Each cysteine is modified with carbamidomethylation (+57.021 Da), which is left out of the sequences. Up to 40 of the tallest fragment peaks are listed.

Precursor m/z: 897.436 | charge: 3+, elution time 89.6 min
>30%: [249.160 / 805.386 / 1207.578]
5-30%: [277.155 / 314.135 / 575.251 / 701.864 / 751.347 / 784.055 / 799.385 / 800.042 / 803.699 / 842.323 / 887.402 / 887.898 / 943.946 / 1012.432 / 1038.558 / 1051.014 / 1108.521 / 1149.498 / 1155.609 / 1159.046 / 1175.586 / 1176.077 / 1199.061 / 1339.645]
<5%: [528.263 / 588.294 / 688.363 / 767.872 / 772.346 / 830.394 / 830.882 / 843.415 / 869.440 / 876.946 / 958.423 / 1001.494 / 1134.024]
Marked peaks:
m/z 842.32: y6
m/z 1012.43: y8 +GL
m/z 1149.50: y9 +H
m/z 575.25: y9++
m/z 830.39: y13++
m/z 887.40: y14++ +N
m/z 943.95: y15++ +L
m/z 1051.01: y17++ +TL
m/z 1108.52: y18++ +D
m/z 1159.05: y19++ +T
m/z 1207.58: y20++ +P
m/z 805.39: y20+++
m/z 277.16: b2 +YL
m/z 1199.06: y20-NH3++
m/z 249.16: a2
m/z 314.14: int. PTD
m/z 528.26: int. PTDTL
m/z 887.90: y14++ 13C
First choice: YLPTDTLLNHM[Oxidation]LIHGLSCPYCR (90%)
Modified residues: oxidation on M11; Formula: C118H184N32O34S3; Calculated monoisotopic mass: 2689.2815 Da; Intensity explained: 67%; Organism: Homo sapiens; Neutral mass: 2689.286 Da

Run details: Sample from Homo sapiens. Recorded for this sample: strain: U2OS; treatment: untreated; time: 0 h; extract: His10-SUMO-2 conjugate purification (denaturing). Enzyme used for proteolysis: trypsin. Fragmentation was carried out by HCD.